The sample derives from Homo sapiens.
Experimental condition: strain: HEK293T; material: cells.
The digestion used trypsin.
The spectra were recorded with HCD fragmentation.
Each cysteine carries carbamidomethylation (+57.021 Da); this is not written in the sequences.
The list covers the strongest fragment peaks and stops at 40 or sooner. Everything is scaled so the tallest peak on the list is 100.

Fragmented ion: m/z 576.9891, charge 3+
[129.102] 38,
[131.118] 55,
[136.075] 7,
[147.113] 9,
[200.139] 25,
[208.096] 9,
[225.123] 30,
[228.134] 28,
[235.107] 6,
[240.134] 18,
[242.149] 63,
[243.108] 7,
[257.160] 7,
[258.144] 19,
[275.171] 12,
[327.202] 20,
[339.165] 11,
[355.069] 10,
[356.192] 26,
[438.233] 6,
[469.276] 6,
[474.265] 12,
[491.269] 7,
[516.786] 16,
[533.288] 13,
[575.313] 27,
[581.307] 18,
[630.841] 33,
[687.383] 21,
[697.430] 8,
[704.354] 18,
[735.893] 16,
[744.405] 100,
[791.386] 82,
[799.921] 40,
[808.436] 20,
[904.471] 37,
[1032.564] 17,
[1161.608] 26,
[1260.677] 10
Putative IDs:
1. LQNLVEKISETAQQK [99%]
PTMs: none
Calculated mass: 1727.9418 Da
Mass error: +2.1 ppm
Matched intensity: 85%
Bond coverage: 13 of 14
Source protein: Transcription initiation factor TFIID subunit 4 (TAF4, O00268)
Residues: 910-924
Organism: Homo sapiens
Observed mass: 1727.945 Da
Order not shown by the fragments: A12-Q13
Assignments: 129.102 is y1-H2O, 147.113 is y1, 200.139 is internal-NL-CO, 225.123 is b2-NH3, 228.134 is internal-NL, 242.149 is b2, 243.108 is internal-QN, 257.160 is y2-H2O, 258.144 is y2-NH3, 275.171 is y2, 327.202 is internal-NLV, 339.165 is b3-NH3, 356.192 is b3, 469.276 is b4, 474.265 is y4, 516.786 is y9^2+, 575.313 is y5, 581.307 is y10^2+, 630.841 is y11^2+, 687.383 is y12^2+, 704.354 is y6, 735.893 is y13-NH3^2+, 744.405 is y13^2+, 791.386 is y7, 799.921 is y14-NH3^2+, 808.436 is y14^2+, 904.471 is y8, 1032.564 is y9, 1161.608 is y10, 1260.677 is y11